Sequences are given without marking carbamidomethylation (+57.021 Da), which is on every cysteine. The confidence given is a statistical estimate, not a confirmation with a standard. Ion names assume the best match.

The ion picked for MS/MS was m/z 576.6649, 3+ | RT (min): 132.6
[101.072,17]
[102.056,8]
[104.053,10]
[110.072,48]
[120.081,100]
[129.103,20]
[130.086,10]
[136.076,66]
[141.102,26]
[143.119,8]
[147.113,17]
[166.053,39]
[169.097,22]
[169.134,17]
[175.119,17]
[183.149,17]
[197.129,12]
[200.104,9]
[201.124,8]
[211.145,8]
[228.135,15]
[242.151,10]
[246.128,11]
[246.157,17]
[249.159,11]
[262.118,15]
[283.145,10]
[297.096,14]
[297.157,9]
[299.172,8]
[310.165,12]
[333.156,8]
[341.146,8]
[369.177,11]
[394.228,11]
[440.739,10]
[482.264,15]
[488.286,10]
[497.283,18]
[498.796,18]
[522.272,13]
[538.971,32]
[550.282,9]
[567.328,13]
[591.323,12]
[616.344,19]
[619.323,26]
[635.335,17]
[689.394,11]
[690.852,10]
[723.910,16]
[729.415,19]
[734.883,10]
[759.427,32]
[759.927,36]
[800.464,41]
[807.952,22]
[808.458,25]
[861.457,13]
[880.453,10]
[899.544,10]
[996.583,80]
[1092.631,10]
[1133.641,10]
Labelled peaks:
101.072  imm Q
102.056  imm E
110.072  imm H
175.119  y1
183.149  a2
211.145  b2
246.157  y2
369.177  int. PAEA
482.264  b5
488.286  y4
498.796  y9(2+)
538.971  y15(3+)
567.328  y10(2+)
616.344  y5
619.323  int. PAEALH
723.910  y13(2+)
759.427  y14(2+)
759.927  y14(2+)+i
800.464  y7
807.952  y15(2+)
808.458  y15(2+)+i
899.544  y8
996.583  y9
1133.641  y10
Suggested sequence: LPAEALHPVALQLEAR (99%)
Mods: none; Explained intensity: 45%; Source protein: DUF2428 domain-containing protein (LOC416924, A0A8V1A2N0); Position in protein: 1341-1356; Species: Gallus gallus; Observed mass: 1726.973 Da

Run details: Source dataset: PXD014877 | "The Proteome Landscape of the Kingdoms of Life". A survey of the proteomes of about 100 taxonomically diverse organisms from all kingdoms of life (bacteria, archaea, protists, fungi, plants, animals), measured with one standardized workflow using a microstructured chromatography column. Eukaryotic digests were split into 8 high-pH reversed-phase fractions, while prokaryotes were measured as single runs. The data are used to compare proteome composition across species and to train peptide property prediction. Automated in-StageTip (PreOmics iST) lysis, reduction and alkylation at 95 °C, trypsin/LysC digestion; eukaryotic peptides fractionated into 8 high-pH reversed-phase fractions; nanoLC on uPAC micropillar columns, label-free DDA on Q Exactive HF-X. Experimental condition: organism: Gallus gallus; fraction: high-pH fraction 7. Digestion was done with trypsin. Dissociation method: HCD.